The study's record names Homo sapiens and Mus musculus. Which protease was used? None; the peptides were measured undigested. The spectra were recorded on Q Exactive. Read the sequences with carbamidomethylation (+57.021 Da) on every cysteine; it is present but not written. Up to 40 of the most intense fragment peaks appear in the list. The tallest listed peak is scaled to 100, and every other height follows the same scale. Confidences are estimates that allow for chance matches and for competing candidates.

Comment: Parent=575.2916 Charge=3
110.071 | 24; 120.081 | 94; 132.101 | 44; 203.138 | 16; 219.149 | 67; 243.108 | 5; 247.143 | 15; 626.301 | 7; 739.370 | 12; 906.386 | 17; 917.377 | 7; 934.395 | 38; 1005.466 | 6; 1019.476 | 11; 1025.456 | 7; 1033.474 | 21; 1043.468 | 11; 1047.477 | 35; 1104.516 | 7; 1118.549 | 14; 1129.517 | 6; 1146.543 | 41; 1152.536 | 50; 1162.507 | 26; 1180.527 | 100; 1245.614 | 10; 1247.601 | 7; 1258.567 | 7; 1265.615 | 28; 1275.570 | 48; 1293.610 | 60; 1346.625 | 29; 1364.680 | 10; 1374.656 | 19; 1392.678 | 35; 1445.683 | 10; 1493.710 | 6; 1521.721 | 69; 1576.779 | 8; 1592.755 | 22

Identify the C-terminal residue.
The residue is leucine or isoleucine (L/I).

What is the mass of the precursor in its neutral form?
It is 1722.853 Da, since (m/z − 1.00728) × 3 gives that value.

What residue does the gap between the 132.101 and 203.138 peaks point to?
The residue matching the gap of 71.037 is alanine (A), residue mass 71.037.

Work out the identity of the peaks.
- 1180.527: b10
- 120.081: immonium F
- 1521.721: b13
- 219.149: a2
- 1293.610: b11
- 1152.536: a10
- 132.101: y1
- 1392.678: b12
- 1265.615: a11
- 1162.507: b10-H2O
- 110.071: immonium H
- 1592.755: b14
- 1374.656: b12-H2O
- 203.138: y2
- 247.143: b2
- 1043.468: b9
- 1364.680: a12
- 1576.779: y14
- 1025.456: b9-H2O
- 626.301: b5
- 243.108: int. NQ

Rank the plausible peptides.
FVNQHLCGSHLVEAL
Probability: 99%